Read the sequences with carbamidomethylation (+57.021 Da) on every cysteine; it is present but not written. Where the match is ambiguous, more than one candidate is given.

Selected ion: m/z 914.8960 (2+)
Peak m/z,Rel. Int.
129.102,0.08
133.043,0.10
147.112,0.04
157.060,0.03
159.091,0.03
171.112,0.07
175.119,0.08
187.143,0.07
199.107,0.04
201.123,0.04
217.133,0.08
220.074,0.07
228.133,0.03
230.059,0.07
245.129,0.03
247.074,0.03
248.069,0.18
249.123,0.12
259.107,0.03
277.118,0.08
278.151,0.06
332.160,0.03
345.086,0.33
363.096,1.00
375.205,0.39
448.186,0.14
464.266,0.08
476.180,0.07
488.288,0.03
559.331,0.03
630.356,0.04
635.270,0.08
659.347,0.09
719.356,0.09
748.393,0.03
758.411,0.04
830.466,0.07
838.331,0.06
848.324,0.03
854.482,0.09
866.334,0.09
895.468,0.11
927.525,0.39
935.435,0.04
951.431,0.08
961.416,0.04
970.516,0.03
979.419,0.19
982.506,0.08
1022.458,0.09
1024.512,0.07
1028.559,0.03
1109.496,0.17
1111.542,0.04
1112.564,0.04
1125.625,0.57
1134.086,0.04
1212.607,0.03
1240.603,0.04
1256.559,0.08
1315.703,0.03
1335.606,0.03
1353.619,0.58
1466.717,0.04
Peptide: CSDLPFSSTDCALPMK (99%)
Precursor error: -3.7 ppm; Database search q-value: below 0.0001; Observed mass: 1827.777 Da; Order not shown by the fragments: C1-S2, T9-D10
Assignments:
ion	m/z
b3	363.096
y12	1353.619
y3	375.205
b3-18	345.086
b2	248.069
y10	1109.496
a4	448.186
a1	133.043
y6	719.356
y9	1022.458
internal PF-28	217.133
y1-18	129.102
y11	1256.559
internal PFSSTD	635.270
b2-18	230.059
b4	476.180
a2	220.074
y2	278.151
y13	1466.717
y1	147.112
y8	935.435
internal PFS	332.160
y4	488.288
y12-18	1335.606
internal PF	245.129
y5	559.331

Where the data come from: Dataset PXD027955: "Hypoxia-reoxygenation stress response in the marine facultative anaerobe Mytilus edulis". Species of origin: Mytilus edulis. Digestive gland mitochondria; Pro-Q Diamond phosphoprotein enrichment; short SDS-PAGE, in-gel reduction, alkylation, trypsin digestion, StageTip cleanup; nano-LC reversed phase ESI-MS/MS on Q Exactive Plus, label-free. Sample conditions: material: digestive gland mitochondria; extract: phosphoprotein enrichment; treatment: hypoxia-reoxygenation (10 min anoxia, 15 min reoxygenation). The proteins had been digested by trypsin.